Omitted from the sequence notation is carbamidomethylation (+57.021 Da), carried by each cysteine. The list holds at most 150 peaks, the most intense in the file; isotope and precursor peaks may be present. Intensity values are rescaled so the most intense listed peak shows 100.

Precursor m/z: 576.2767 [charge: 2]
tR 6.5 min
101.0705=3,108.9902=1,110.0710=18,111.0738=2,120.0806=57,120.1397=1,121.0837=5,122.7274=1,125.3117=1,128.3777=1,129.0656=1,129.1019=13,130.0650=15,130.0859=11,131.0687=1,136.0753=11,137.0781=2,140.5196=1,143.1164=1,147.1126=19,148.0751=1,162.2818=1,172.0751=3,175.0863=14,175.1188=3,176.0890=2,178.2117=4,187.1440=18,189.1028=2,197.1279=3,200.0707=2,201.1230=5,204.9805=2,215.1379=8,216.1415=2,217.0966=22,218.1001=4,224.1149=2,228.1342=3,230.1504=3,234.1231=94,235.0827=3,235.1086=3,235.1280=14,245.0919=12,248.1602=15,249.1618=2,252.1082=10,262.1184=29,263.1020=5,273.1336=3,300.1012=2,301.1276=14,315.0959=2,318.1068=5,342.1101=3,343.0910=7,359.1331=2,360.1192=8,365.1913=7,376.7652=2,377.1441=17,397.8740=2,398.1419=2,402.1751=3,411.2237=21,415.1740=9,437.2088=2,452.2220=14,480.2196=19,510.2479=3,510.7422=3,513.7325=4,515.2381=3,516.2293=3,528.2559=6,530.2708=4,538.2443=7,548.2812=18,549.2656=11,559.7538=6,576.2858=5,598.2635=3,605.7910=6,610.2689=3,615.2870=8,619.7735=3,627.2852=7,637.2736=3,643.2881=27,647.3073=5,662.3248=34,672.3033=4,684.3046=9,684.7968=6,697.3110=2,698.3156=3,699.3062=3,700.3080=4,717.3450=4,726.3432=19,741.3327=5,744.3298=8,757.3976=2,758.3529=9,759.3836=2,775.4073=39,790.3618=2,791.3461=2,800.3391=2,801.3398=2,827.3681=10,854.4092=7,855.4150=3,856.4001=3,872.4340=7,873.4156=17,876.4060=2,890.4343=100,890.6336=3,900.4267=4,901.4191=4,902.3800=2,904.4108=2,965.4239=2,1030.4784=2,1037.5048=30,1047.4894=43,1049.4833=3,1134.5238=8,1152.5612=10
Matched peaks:
m/z 890.4343: y7
m/z 234.1231: a2
m/z 120.0806: immonium F
m/z 775.4073: y6
m/z 662.3248: y5
m/z 1037.5048: y8
m/z 262.1184: b2
m/z 411.2237: y3
m/z 147.1126: y1
m/z 480.2196: DINH internal
m/z 110.0710: immonium H
m/z 548.2812: y4
m/z 873.4156: y7-NH3
m/z 377.1441: b3
m/z 248.1602: y2
m/z 235.1280: a2 isotope
m/z 301.1276: HY internal
m/z 129.1019: y1-H2O
m/z 245.0919: b2-NH3
m/z 136.0753: immonium Y
m/z 130.0859: y1-NH3
m/z 252.1082: NH internal
m/z 415.1740: NHY internal
m/z 360.1192: b3-NH3
m/z 365.1913: INH internal
m/z 528.2559: INHY internal
m/z 741.3327: b6
m/z 121.0837: immonium F isotope
m/z 263.1020: FD internal
m/z 530.2708: y4-H2O
m/z 230.1504: y2-H2O
m/z 510.2479: y8-H2O^2
m/z 228.1342: IN internal
m/z 510.7422: y8-NH3^2
m/z 402.1751: HYT internal
m/z 273.1336: HY-CO internal
m/z 235.1086: FD-CO internal
m/z 757.3976: y6-H2O
m/z 249.1618: y2 isotope
m/z 359.1331: b3-H2O
m/z 437.2088: y7-NH3^2
m/z 224.1149: NH-CO internal
m/z 111.0738: immonium H isotope
m/z 137.0781: immonium Y isotope
Top candidate: NFDINHYTK
Posterior probability: 0.99
Elemental formula: C52H74N14O16 | Mass error: -1.6 ppm | Intensity explained: 60% | Bond coverage: 8 of 8 | Neutral mass: 1150.539 Da | Stretches of unproven order: none

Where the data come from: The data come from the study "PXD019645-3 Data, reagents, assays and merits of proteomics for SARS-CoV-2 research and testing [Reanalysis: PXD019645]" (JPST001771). Conditions of this sample: material: cells. Protein cleavage by trypsin. MS used: Orbitrap Fusion Lumos.